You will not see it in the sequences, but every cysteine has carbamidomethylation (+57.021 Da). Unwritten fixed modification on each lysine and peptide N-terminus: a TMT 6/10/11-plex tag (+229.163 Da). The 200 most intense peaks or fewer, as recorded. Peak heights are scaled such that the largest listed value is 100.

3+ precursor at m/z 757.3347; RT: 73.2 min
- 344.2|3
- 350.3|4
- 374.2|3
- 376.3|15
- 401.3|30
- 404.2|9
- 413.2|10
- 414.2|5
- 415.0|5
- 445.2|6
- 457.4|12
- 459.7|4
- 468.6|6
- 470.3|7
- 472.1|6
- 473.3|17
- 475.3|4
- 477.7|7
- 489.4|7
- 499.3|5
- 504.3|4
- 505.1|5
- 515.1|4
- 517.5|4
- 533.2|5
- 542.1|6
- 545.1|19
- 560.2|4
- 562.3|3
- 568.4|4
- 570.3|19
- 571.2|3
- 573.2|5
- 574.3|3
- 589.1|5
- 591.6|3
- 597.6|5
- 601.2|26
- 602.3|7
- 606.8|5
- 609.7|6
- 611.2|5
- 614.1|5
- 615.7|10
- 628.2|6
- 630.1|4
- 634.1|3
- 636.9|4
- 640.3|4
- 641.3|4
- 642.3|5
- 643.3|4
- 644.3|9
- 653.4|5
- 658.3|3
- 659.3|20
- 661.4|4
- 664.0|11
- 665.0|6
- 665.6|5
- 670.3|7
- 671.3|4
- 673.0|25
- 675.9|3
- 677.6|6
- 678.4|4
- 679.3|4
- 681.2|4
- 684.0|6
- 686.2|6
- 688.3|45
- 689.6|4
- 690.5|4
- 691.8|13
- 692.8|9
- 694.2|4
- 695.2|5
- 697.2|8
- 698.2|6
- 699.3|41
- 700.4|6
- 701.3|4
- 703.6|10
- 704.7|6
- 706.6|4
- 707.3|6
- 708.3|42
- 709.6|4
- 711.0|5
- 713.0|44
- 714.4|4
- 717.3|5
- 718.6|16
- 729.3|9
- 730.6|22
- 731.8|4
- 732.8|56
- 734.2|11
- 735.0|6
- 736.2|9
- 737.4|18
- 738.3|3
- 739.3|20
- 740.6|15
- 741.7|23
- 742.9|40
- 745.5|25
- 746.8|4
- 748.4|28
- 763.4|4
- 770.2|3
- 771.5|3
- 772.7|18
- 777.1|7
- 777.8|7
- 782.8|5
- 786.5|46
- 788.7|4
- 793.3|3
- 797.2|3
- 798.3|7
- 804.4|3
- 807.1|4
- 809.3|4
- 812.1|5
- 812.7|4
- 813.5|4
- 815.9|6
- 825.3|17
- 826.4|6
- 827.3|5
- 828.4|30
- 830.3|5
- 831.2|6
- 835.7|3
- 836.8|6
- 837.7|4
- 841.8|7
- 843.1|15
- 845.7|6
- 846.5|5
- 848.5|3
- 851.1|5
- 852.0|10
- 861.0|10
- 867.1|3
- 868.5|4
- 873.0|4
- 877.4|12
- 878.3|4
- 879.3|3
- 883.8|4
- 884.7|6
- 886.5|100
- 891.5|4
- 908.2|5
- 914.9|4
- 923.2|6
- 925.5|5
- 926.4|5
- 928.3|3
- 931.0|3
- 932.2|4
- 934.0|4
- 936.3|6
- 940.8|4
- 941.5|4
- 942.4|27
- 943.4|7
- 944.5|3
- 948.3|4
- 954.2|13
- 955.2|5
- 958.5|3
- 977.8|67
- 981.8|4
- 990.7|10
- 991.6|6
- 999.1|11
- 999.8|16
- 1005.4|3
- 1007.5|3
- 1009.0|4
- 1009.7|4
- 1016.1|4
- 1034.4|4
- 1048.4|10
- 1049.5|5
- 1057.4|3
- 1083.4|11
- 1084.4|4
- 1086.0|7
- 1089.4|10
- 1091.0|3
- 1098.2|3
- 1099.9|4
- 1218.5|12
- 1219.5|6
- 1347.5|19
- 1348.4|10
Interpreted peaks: 886.5 = b13-H3PO4++ | 786.5 = y12++ | 688.3 = y6-H3PO4 | 699.3 = b4 | 742.9 = b10++ | 401.3 = y3 | 828.4 = b5 | 942.4 = b6 | 601.2 = y5-H2O | 673.0 = y11-H3PO4++ | 570.3 = b3 | 1347.5 = b9 | 737.4 = y12-H3PO4++ | 825.3 = y7-H3PO4 | 843.1 = b12-H3PO4++ | 457.4 = b2 | 1218.5 = b8 | 1083.4 = y9-H3PO4 | 413.2 = y7-H3PO4++ | 1348.4 = b9 M+1 | 1048.4 = b15++ | 615.7 = y10-H3PO4++ | 1089.4 = b7 | 943.4 = b6 M+1 | 602.3 = y5-H2O M+1 | 700.4 = b4 M+1 | 1219.5 = b8 M+1 | 1084.4 = y9-H3PO4 M+1 | 344.2 = b1 | 571.2 = b3 M+1
Possible sequences:
- NLLEENFEEHS[Phospho]MSPER	60%
- NLLEENFEEHSMS[Phospho]PER	40%
From protein: Breast cancer type 1 susceptibility protein (BRCA1, P38398)
Neutral mass: 2268.982 Da

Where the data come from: Taxonomy: Homo sapiens. Sample conditions: strain: HEK293T; material: cells; extract: phosphopeptide enrichment (Fe-NTA); fraction: 3. Protease used: trypsin. MS instrument: Orbitrap Fusion Lumos | fragmentation: CID. Fragment masses are of low resolution, good to about 0.5 m/z.